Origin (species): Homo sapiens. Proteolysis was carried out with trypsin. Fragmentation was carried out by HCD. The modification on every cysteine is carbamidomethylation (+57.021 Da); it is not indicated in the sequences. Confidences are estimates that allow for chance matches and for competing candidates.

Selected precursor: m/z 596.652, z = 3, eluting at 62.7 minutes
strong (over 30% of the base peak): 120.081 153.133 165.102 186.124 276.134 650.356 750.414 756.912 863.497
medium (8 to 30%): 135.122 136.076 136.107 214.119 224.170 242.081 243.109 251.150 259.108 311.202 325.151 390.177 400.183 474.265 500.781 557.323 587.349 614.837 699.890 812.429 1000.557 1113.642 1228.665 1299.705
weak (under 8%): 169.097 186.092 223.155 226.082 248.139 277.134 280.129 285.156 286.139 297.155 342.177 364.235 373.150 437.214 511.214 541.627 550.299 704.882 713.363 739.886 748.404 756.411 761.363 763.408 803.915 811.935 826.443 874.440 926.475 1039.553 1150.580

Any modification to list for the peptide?
Yes - a heavy SILAC label on K15.

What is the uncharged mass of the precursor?
1786.934 Da, calculated as (m/z − 1.00728) × 3.

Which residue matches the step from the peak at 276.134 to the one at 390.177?
The residue mass of asparagine (N) is 114.043, which matches the gap of 114.043.

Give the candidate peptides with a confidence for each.
1) FQNVADLHLYLYSAK(+6) [confident]

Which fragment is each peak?
m/z 153.133: y1
m/z 224.170: y2
m/z 311.202: y3
m/z 474.265: y4
m/z 587.349: y5
m/z 750.414: y6
m/z 863.497: y7
m/z 1000.557: y8
m/z 500.781: y8^2
m/z 1113.642: y9
m/z 557.323: y9^2
m/z 1228.665: y10
m/z 614.837: y10^2
m/z 1299.705: y11
m/z 650.356: y11^2
m/z 699.890: y12^2
m/z 756.912: y13^2
m/z 276.134: b2
m/z 390.177: b3
m/z 135.122: y1-H2O
m/z 136.107: y1-NH3
m/z 748.404: y13-NH3^2
m/z 811.935: y14-H2O^2
m/z 812.429: y14-NH3^2
m/z 259.108: b2-NH3
m/z 373.150: b3-NH3
m/z 248.139: a2
m/z 186.124: int NV-CO
m/z 214.119: int NV
m/z 223.155: int LH-CO
m/z 243.109: int QN
m/z 251.150: int LH
m/z 285.156: int NVA
m/z 286.139: int VAD
m/z 342.177: int QNV
m/z 364.235: int LHL
m/z 400.183: int NVAD
m/z 437.214: int ADLH
m/z 120.081: Imm-F
m/z 136.076: Imm-Y
m/z 277.134: b2 iso1

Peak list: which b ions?
b2 and b3.

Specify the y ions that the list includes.
y1, y2, y3, y4, y5, y6, y7, y8, y9, y10, y11, y12 and y13.